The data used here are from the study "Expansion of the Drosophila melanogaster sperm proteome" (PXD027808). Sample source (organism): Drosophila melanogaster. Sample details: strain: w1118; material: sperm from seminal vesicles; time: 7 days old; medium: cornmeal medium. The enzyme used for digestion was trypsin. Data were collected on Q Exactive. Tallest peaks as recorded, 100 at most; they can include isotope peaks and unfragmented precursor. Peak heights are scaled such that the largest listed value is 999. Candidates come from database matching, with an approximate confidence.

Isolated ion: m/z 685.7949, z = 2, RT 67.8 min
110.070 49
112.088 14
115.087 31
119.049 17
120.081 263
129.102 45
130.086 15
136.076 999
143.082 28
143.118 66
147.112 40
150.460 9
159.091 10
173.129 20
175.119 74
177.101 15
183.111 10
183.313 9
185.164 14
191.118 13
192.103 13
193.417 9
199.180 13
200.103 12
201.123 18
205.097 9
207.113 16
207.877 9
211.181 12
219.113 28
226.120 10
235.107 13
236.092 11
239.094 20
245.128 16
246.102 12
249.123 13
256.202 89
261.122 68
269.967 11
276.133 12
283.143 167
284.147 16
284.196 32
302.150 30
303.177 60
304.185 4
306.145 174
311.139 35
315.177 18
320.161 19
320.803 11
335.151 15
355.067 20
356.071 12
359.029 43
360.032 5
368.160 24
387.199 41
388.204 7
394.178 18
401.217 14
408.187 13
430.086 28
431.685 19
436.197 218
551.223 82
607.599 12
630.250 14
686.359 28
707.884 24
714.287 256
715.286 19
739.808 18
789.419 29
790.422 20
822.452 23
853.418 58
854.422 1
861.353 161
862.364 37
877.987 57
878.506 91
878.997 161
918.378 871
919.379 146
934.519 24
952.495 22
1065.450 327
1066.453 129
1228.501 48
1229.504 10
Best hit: AAYFGFYDTC(cam)R (confidence 99%)
PTMs: carbamidomethylation on C10 | Calculated mass: 1369.5761 Da | Bonds covered: 9 of 10 | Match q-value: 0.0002 | Protein: ADP/ATP translocase (Ant2, O62526) | Precursor neutral mass: 1369.575 Da | Stretches of unproven order: none
Marked peaks:
mz,ion
175.119,y(1) +R
335.151,y(2) +C(cam)
436.197,y(3) +T
551.223,y(4) +D
714.287,y(5) +Y
861.353,y(6) +F
918.378,y(7) +G
1065.450,y(8) +F
1228.501,y(9) +Y
143.082,b(2) +AA
306.145,b(3) +Y
115.087,a(2)
177.101,internal FG-CO
205.097,internal FG
207.113,internal AY-CO
235.107,internal AY
283.143,internal YF-CO
311.139,internal YF
368.160,internal YFG
112.088,imm R-NH3
120.081,imm F
136.076,imm Y
284.147,internal YF-CO M+1
715.286,y(5) M+1
862.364,y(6) M+1
919.379,y(7) M+1
1066.453,y(8) M+1
1229.504,y(9) M+1